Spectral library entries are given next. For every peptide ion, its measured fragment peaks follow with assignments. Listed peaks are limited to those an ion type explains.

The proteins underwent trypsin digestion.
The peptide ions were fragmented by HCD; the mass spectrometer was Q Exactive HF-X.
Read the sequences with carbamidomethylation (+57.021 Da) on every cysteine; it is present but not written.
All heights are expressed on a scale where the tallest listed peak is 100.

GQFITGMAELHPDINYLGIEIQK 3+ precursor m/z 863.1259
110.073 5 immonium H
120.083 15 immonium F
147.115 5 y1
169.063 31 b2-NH3
186.090 100 b2
233.168 21 internal FI-CO
257.164 5 y2-H2O
258.148 8 y2-NH3
261.164 7 internal FI
275.175 10 y2
316.133 7 b3-NH3
333.161 59 b3
388.261 10 y3
418.251 5 a4
446.244 5 b4
517.305 11 y4
547.295 5 b5
603.289 5 internal PDINY
687.415 11 y6
770.424 6 y13²⁺
927.009 5 y16²⁺
927.509 6 y16²⁺ M+1
1021.041 15 y18²⁺
1021.541 21 y18²⁺ M+1
1071.566 28 y19²⁺
1072.065 50 y19²⁺ M+1
1128.117 10 y20²⁺
1128.609 21 y20²⁺ M+1
1402.778 27 y12
Probability: 99%

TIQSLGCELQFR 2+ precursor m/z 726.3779
101.073 35 immonium Q
120.083 11 immonium F
143.120 15 internal LG-CO
171.115 43 internal LG
175.122 16 y1
187.147 100 a2
198.090 12 internal QS-H2O
201.127 11 internal SL
215.142 33 b2
216.101 15 internal QS
322.192 18 y2
343.203 16 b3
412.225 17 b4-H2O
430.236 10 b4
450.253 17 y3
563.339 16 y4
610.307 39 y10-H2O²⁺
692.385 11 y5
852.413 18 y6
909.437 100 y7
1022.526 28 y8
1109.557 56 y9
1220.592 13 y10-NH3
1237.617 31 y10
Probability: 99%

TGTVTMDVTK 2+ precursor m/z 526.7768
129.104 21 y1-H2O
131.084 16 a2
147.115 12 y1
159.079 34 b2
173.131 27 internal TV-CO
201.126 16 internal TV
242.117 29 b3-H2O
248.164 23 y2
260.128 27 b3
341.186 13 b4-H2O
347.234 16 y3
348.128 11 internal TMD
438.735 29 y8-H2O²⁺
447.198 9 internal VTMD
462.262 13 y4
467.246 19 y9-H2O²⁺
517.771 9 precursor-H2O²⁺
593.305 21 y5
694.354 100 y6
793.423 35 y7
894.470 14 y8
951.494 11 y9
Probability: 99%

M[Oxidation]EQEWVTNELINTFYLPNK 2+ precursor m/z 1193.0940
147.115 11 y1
212.106 13 internal PN
258.111 13 internal EQ
277.089 18 b2
358.213 100 y3
405.150 31 b3
471.299 37 y4
534.194 34 b4
634.367 17 y5
692.279 12 a5
720.276 20 b5
819.346 17 b6
996.528 27 y8
1109.613 15 y9
1222.695 14 y10
1465.791 15 y12
1566.848 37 y13
Probability: 99%